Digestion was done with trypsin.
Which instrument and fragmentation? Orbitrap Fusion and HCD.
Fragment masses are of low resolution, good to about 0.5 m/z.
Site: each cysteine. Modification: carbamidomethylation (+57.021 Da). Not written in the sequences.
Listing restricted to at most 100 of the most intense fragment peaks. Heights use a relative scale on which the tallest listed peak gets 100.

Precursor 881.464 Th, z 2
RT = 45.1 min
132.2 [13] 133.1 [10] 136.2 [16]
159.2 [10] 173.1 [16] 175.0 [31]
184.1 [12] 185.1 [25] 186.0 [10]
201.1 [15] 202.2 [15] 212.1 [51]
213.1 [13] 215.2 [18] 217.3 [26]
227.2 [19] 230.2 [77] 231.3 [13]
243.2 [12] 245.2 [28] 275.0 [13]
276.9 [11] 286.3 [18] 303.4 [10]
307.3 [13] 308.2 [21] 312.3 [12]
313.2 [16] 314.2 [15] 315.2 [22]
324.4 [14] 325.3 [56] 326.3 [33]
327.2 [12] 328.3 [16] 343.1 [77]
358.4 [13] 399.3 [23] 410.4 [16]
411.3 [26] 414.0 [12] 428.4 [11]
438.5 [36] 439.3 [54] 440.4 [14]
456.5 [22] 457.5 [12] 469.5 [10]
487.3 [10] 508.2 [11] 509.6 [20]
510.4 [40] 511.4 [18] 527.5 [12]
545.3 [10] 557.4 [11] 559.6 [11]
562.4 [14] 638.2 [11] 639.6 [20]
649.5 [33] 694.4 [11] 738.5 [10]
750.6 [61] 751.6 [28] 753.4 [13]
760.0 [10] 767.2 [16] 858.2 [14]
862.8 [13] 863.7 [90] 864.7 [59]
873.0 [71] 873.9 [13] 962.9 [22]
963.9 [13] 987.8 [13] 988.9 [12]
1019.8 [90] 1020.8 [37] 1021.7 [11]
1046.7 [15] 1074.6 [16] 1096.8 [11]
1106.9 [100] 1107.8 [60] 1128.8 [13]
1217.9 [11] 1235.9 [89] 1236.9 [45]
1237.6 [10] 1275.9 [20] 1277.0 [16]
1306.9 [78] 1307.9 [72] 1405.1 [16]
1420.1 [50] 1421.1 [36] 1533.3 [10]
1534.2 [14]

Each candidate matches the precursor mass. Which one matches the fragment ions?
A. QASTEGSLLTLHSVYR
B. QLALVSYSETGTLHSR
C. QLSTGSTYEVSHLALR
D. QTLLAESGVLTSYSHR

Best fit: D
Count the b and y ions that match: 3 for A, 7 for B, 4 for C and 20 for D.

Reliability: 99%
What each peak is: 136.2: immonium Y, 202.2: a2+, 230.2: b2+, 312.3: y2+, 325.3: b3-H2O+, 399.3: y3+, 428.4: a4+, 438.5: b4-H2O+, 456.5: b4+, 509.6: b5-H2O+, 510.4: y9++ or b5-NH3+, 527.5: b5+, 562.4: y4+, 639.6: b6-NH3+, 649.5: y5+, 750.6: y6+, 751.6: y6+ isotope, 767.2: y14++, 863.7: y7+, 864.7: y7+ isotope, 962.9: y8+, 963.9: y8+ isotope, 1019.8: y9+, 1020.8: y9+ isotope, 1096.8: b11-NH3+, 1106.9: y10+, 1107.8: y10+ isotope, 1235.9: y11+, 1236.9: y11+ isotope, 1306.9: y12+, 1307.9: y12+ isotope, 1420.1: y13+, 1421.1: y13+ isotope